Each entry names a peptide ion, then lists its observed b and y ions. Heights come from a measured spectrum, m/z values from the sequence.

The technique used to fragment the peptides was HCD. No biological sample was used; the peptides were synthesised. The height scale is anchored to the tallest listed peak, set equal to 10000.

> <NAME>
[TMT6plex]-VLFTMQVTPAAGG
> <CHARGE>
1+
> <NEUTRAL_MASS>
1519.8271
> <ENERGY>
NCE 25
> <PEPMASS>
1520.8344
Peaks
329.239 -- 500 = b_1
372.188 -- 600 = y_5
442.323 -- 500 = b_2
473.235 -- 400 = y_6
589.391 -- 600 = b_3
690.439 -- 1000 = b_4
821.479 -- 1600 = b_5
949.538 -- 3899 = b_6
1048.606 -- 6201 = b_7
1149.654 -- 10000 = b_8
1317.744 -- 1000 = b_10
1388.781 -- 2100 = b_11
1445.802 -- 400 = b_12

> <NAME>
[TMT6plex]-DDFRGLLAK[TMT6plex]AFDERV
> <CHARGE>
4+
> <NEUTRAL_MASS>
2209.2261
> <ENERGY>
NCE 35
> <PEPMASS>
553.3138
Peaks
118.086 -- 100 = y_1
274.187 -- 500 = y_2
345.197 -- 600 = b_1
382.200 -- 600 = b_4(2+)
403.230 -- 4600 = y_3
460.224 -- 10000 = b_2
492.298 -- 200 = b_9(3+)
515.977 -- 200 = b_10(3+)
547.314 -- 200 = y_7(2+)
564.999 -- 400 = b_11(3+)
582.832 -- 600 = y_8(2+)
584.344 -- 9102 = y_13(3+)
603.342 -- 6001 = b_12(3+)
607.292 -- 200 = b_3
622.686 -- 200 = y_14(3+)
639.374 -- 400 = y_9(2+)
646.356 -- 600 = b_13(3+)
724.427 -- 700 = y_11(2+)
736.362 -- 200 = y_6

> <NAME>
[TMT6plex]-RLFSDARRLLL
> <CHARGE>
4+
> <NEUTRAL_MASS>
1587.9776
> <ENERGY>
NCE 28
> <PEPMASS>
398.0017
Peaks
132.102 -- 200 = y_1
367.232 -- 100 = b_4(2+)
371.258 -- 10000 = y_6(2+)
424.745 -- 9902 = b_5(2+)
472.288 -- 300 = y_8(2+)
545.822 -- 200 = y_9(2+)

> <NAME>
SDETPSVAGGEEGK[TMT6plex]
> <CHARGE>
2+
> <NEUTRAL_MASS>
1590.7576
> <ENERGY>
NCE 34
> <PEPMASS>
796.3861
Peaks
203.066 -- 1801 = b_2
332.109 -- 1801 = b_3
376.276 -- 700 = y_1
433.157 -- 1700 = b_4
433.297 -- 2200 = y_2
438.735 -- 200 = y_7(2+)
530.209 -- 200 = b_5
562.340 -- 2300 = y_3
580.311 -- 6802 = y_10(2+)
617.241 -- 300 = b_6
630.835 -- 700 = y_11(2+)
691.382 -- 1000 = y_4
716.310 -- 400 = b_7
748.404 -- 2600 = y_5
805.425 -- 8599 = y_6
876.462 -- 10000 = y_7
975.531 -- 1100 = y_8
1062.563 -- 900 = y_9
1159.616 -- 3799 = y_10

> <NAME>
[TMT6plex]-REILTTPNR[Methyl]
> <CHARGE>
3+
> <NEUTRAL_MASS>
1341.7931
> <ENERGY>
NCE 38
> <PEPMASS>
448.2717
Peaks
189.135 -- 7202 = y_1
193.639 -- 3101 = b_1(2+)
200.619 -- 2000 = y_3(2+)
251.143 -- 400 = y_4(2+)
258.161 -- 6499 = b_2(2+)
303.178 -- 1300 = y_2
314.703 -- 2800 = b_3(2+)
371.245 -- 2000 = b_4(2+)
386.271 -- 600 = b_1
400.230 -- 10000 = y_3
421.768 -- 2400 = b_5(2+)
472.292 -- 4299 = b_6(2+)
501.278 -- 4399 = y_4
515.314 -- 900 = b_2
577.840 -- 1899 = b_8(2+)
602.326 -- 7700 = y_5
628.398 -- 700 = b_3
715.410 -- 2500 = y_6
741.482 -- 700 = b_4
828.494 -- 1100 = y_7
842.530 -- 500 = b_5
943.577 -- 700 = b_6
957.536 -- 600 = y_8

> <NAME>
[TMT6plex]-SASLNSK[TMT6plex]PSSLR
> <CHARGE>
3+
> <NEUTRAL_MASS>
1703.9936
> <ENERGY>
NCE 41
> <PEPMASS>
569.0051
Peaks
175.119 -- 10000 = y_1
280.164 -- 100 = y_5(2+)
288.203 -- 500 = y_2
317.202 -- 1300 = b_1
375.235 -- 300 = y_3
388.239 -- 1300 = b_2
458.793 -- 300 = y_6(2+)
462.267 -- 800 = y_4
475.271 -- 2500 = b_3
559.320 -- 3501 = y_5
573.848 -- 2600 = b_7(2+)
588.355 -- 1200 = b_4
615.872 -- 200 = y_9(2+)
659.388 -- 500 = y_10(2+)
665.890 -- 600 = b_9(2+)
694.907 -- 700 = y_11(2+)
702.398 -- 1100 = b_5
709.406 -- 700 = b_10(2+)
765.948 -- 1300 = b_11(2+)
789.430 -- 800 = b_6
916.578 -- 200 = y_6
1003.610 -- 300 = y_7
1117.653 -- 400 = y_8

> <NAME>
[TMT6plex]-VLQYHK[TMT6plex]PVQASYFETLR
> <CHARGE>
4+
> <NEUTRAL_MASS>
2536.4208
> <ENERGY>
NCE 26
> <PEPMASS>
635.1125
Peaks
409.925 -- 6665 = b_6(3+)
517.985 -- 3333 = b_9(3+)
541.664 -- 3333 = b_10(3+)
614.384 -- 10000 = b_6(2+)
655.841 -- 3333 = y_11(2+)

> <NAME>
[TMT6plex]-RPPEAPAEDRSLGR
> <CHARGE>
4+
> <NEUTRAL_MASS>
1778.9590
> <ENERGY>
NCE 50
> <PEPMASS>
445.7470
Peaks
173.116 -- 100 = y_3(2+)
175.119 -- 7100 = y_1
193.639 -- 700 = b_1(2+)
232.140 -- 3999 = y_2
242.166 -- 900 = b_2(2+)
290.692 -- 800 = b_3(2+)
294.682 -- 3999 = y_5(2+)
345.224 -- 2700 = y_3
352.196 -- 2200 = y_6(2+)
355.213 -- 10000 = b_4(2+)
386.271 -- 2000 = b_1
390.732 -- 4399 = b_5(2+)
416.717 -- 200 = y_7(2+)
432.257 -- 7500 = y_4
439.258 -- 3401 = b_6(2+)
450.244 -- 200 = b_10(3+)
452.236 -- 1100 = y_8(2+)
474.777 -- 900 = b_7(2+)
483.324 -- 100 = b_2
500.762 -- 1400 = y_9(2+)
536.281 -- 1100 = y_10(2+)
539.298 -- 400 = b_8(2+)
580.377 -- 200 = b_3
596.812 -- 600 = b_9(2+)
600.802 -- 200 = y_11(2+)
649.328 -- 300 = y_12(2+)
709.419 -- 2000 = b_4
780.457 -- 900 = b_5
1192.616 -- 100 = b_9

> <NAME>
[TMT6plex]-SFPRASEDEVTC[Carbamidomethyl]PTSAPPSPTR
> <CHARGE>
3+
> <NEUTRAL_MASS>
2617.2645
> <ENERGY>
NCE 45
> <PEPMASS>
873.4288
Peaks
175.119 -- 4900 = y_1
317.202 -- 1899 = b_1
327.682 -- 1100 = y_6(2+)
359.216 -- 1500 = b_4(2+)
373.219 -- 1700 = y_3
460.251 -- 1100 = y_4
464.271 -- 3999 = b_2
502.772 -- 1400 = b_7(2+)
557.304 -- 2800 = y_5
560.285 -- 10000 = b_8(2+)
624.807 -- 5098 = b_9(2+)
654.357 -- 6899 = y_6
674.341 -- 1801 = b_10(2+)
724.865 -- 1000 = b_11(2+)
725.394 -- 2600 = y_7
812.426 -- 1899 = y_8
913.474 -- 1600 = y_9
1010.527 -- 4299 = y_10
1119.563 -- 4199 = b_8
1170.557 -- 900 = y_11
1248.606 -- 2000 = b_9
1271.605 -- 900 = y_12
1370.673 -- 700 = y_13

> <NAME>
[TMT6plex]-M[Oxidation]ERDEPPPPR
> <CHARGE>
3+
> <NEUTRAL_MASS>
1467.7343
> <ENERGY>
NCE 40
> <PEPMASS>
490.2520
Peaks
175.119 -- 5601 = y_1
233.642 -- 700 = y_4(2+)
272.172 -- 800 = y_2
282.169 -- 1500 = y_5(2+)
369.224 -- 2700 = y_3
377.206 -- 300 = b_1
389.192 -- 500 = b_4(2+)
453.713 -- 3000 = b_5(2+)
466.277 -- 4600 = y_4
482.254 -- 1100 = y_8(2+)
502.239 -- 1899 = b_6(2+)
546.775 -- 1801 = y_9(2+)
563.330 -- 10000 = y_5
692.373 -- 900 = y_6
807.400 -- 800 = y_7

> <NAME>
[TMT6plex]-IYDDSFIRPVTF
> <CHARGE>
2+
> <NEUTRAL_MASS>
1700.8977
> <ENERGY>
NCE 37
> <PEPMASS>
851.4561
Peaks
166.086 -- 500 = y_1
267.134 -- 1600 = y_2
343.254 -- 5601 = b_1
463.255 -- 1400 = y_4
506.318 -- 1600 = b_2
619.356 -- 1400 = y_5
620.332 -- 3501 = b_8(2+)
621.345 -- 5801 = b_3
668.859 -- 300 = b_9(2+)
718.393 -- 800 = b_10(2+)
732.440 -- 700 = y_6
736.371 -- 7900 = b_4
768.917 -- 600 = b_11(2+)
823.404 -- 4700 = b_5
879.509 -- 800 = y_7
966.541 -- 10000 = y_8
970.472 -- 6499 = b_6
1081.568 -- 5898 = y_9
1083.556 -- 3201 = b_7
1196.595 -- 1600 = y_10
1359.658 -- 4700 = y_11

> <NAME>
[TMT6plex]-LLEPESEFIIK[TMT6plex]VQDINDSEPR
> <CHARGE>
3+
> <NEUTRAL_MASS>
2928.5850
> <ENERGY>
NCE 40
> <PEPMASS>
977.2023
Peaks
175.119 -- 2100 = y_1
272.172 -- 10000 = y_2
343.254 -- 6602 = b_1
401.214 -- 200 = y_3
456.338 -- 4500 = b_2
488.246 -- 5400 = y_4
585.381 -- 7402 = b_3
603.273 -- 500 = y_5
682.434 -- 200 = b_4
717.316 -- 500 = y_6
765.410 -- 400 = y_11(2+)
811.476 -- 1100 = b_5
821.952 -- 500 = y_12(2+)
830.400 -- 3999 = y_7
878.494 -- 300 = y_13(2+)
879.526 -- 900 = b_11(2+)
898.508 -- 600 = b_6
929.061 -- 200 = b_12(2+)
945.427 -- 900 = y_8
952.028 -- 300 = y_14(2+)
993.090 -- 200 = b_13(2+)
1027.551 -- 2200 = b_7
1050.603 -- 800 = b_14(2+)
1060.065 -- 200 = y_16(2+)
1073.486 -- 1000 = y_9
1172.554 -- 1600 = y_10
1173.113 -- 700 = y_18(2+)
1174.619 -- 1899 = b_8
1221.680 -- 300 = b_17(2+)
1287.703 -- 900 = b_9
1294.176 -- 100 = y_20(2+)
1378.244 -- 100 = b_20(2+)
1400.787 -- 500 = b_10
1529.812 -- 700 = y_11
1642.896 -- 300 = y_12
1755.980 -- 100 = y_13

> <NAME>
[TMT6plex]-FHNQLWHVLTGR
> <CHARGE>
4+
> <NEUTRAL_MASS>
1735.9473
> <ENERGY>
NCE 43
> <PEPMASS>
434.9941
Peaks
175.119 -- 5098 = y_1
232.140 -- 1400 = y_2
257.652 -- 2600 = b_2(2+)
290.164 -- 200 = y_7(3+)
314.674 -- 6201 = b_3(2+)
333.188 -- 4600 = y_3
341.703 -- 700 = y_6(2+)
377.239 -- 10000 = b_1
378.703 -- 4600 = b_4(2+)
435.245 -- 300 = b_5(2+)
446.272 -- 8501 = y_4
514.298 -- 5801 = b_2
545.341 -- 4800 = y_5
555.314 -- 200 = y_9(2+)
628.340 -- 3301 = b_3
682.399 -- 1600 = y_6
756.399 -- 2300 = b_4
868.479 -- 600 = y_7
869.483 -- 1200 = b_5
981.563 -- 100 = y_8
1055.562 -- 100 = b_6

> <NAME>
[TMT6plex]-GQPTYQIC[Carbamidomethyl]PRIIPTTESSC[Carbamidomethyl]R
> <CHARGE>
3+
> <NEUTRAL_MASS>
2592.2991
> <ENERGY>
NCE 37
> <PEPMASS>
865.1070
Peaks
175.119 -- 5000 = y_1
287.192 -- 5200 = b_1
335.150 -- 800 = y_2
415.250 -- 10000 = b_2
422.182 -- 600 = y_3
509.214 -- 6099 = y_4
613.351 -- 3701 = b_4
638.256 -- 600 = y_5
708.867 -- 1300 = y_12(2+)
715.874 -- 2900 = b_10(2+)
739.304 -- 700 = y_6
772.416 -- 1801 = b_11(2+)
776.414 -- 2800 = b_5
788.882 -- 500 = y_13(2+)
828.958 -- 3201 = b_12(2+)
840.352 -- 500 = y_7
845.424 -- 600 = y_14(2+)
904.473 -- 5698 = b_6
909.453 -- 600 = y_15(2+)
928.009 -- 1000 = b_14(2+)
937.404 -- 7700 = y_8
978.532 -- 800 = b_15(2+)
990.985 -- 600 = y_16(2+)
1017.557 -- 2100 = b_7
1043.054 -- 1400 = b_16(2+)
1050.488 -- 2100 = y_9
1086.570 -- 900 = b_17(2+)
1090.035 -- 4600 = y_18(2+)
1163.573 -- 1200 = y_10
1177.587 -- 1300 = b_8
1210.101 -- 1400 = b_19(2+)